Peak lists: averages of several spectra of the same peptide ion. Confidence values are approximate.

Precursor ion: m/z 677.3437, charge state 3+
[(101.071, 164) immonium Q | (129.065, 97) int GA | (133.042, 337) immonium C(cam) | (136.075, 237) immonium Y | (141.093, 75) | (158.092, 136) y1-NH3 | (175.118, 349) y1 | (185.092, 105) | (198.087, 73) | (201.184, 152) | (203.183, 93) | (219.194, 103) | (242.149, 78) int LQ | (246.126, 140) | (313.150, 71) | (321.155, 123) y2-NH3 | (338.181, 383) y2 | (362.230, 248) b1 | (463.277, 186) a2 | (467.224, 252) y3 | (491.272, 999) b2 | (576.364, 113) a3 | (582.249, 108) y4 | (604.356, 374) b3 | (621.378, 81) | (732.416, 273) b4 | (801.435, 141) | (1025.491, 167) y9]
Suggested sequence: [iTRAQ8plex]-GELQC[Carbamidomethyl]IGATTIDEYR
Confidence in the match: 0.50
Runners-up: [iTRAQ8plex]-GELQC[Carbamidomethyl]IGATTLDEYR [0.50]
The I/L forms fit the peaks equally well.

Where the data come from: Sample origin: Arabidopsis thaliana. Fragmentation type: HCD.